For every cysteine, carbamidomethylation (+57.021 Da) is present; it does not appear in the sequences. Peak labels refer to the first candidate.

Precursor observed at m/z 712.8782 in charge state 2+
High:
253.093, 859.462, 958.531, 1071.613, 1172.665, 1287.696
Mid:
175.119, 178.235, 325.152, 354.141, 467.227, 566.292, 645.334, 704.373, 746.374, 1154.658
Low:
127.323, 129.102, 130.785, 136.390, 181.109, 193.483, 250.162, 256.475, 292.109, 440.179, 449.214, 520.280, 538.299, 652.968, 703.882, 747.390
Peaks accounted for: {"y1": 175.119, "y6": 645.334, "y7": 746.374, "y8": 859.462, "y9": 958.531, "y10": 1071.613, "y11": 1172.665, "y12": 1287.696, "b2": 253.093, "b3": 354.141, "b4": 467.227, "b5": 566.292, "y11-H2O": 1154.658, "b4-H2O": 449.214, "a5": 538.299, "parent-H2O++": 703.882, "parent-NH3++": 704.373}
Proposed peptides: {"HDTLVLTQAAAER": "high"}
Molecular formula: C60H101N19O21
Calculated mass: 1423.7419 Da
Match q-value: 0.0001
Observed mass: 1423.742 Da
Order taken from the database: Q8-E12

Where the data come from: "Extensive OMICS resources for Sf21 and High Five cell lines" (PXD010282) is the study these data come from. Organisms in this study: Spodoptera frugiperda and Trichoplusia ni. Recorded for this sample: strain: High Five; material: cells; extract: tryptic peptides, high pH reversed-phase prefractionated; method: MaxQuant Andromeda peak list, HCD FTMS. Protease used: trypsin. Where isotope peaks gave a fragment's charge, it was converted to its singly charged m/z.